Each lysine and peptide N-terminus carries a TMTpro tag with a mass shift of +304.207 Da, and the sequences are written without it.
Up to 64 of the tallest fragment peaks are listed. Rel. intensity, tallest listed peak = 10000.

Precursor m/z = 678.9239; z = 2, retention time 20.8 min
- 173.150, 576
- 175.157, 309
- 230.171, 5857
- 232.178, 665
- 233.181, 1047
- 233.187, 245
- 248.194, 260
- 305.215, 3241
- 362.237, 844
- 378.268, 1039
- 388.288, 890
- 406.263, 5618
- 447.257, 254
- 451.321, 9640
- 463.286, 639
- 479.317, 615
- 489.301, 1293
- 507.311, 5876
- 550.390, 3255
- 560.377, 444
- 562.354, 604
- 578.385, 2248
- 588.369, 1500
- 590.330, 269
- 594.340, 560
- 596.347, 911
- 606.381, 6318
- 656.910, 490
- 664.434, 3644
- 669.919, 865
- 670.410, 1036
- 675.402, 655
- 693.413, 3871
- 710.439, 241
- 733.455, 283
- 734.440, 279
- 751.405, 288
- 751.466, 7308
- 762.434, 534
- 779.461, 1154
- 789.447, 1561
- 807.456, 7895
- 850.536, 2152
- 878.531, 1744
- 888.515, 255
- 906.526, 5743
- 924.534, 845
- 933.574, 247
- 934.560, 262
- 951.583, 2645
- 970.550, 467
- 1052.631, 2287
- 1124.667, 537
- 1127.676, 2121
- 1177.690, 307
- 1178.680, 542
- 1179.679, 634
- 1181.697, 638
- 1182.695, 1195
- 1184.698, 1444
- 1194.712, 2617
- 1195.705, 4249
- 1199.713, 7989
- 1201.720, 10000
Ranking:
* TTVSNVK (firm, 99%)
Molecular formula: C47[13C]14H107N11[15N]4O18 | Explained intensity: 61% | Backbone bonds with an ion: 6 of 6 | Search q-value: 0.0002
Explained peaks: intact tag at 305.215; a1+ at 378.268; b1+ at 406.263; y1+ at 451.321; a2+ at 479.317; b2-H2O+ at 489.301; b2+ at 507.311; y2+ at 550.390; a3+ at 578.385; b3-H2O+ at 588.369; b3+ at 606.381; y3+ at 664.434; precursor-H2O++ at 669.919; precursor-NH3++ at 670.410; b4-H2O+ at 675.402; b4+ at 693.413; y4-H2O+ at 733.455; y4-NH3+ at 734.440; y4+ at 751.466; a5+ at 779.461; b5-H2O+ at 789.447; b5+ at 807.456; y5+ at 850.536; a6+ at 878.531; b6-H2O+ at 888.515; b6+ at 906.526; y6-H2O+ at 933.574; y6-NH3+ at 934.560; y6+ at 951.583

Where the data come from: Species sampled: Mus musculus. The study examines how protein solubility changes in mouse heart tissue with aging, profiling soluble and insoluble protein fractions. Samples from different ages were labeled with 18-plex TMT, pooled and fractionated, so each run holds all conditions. Protein cleavage by trypsin. Fragmentation by HCD; spectra measured on Q Exactive HF.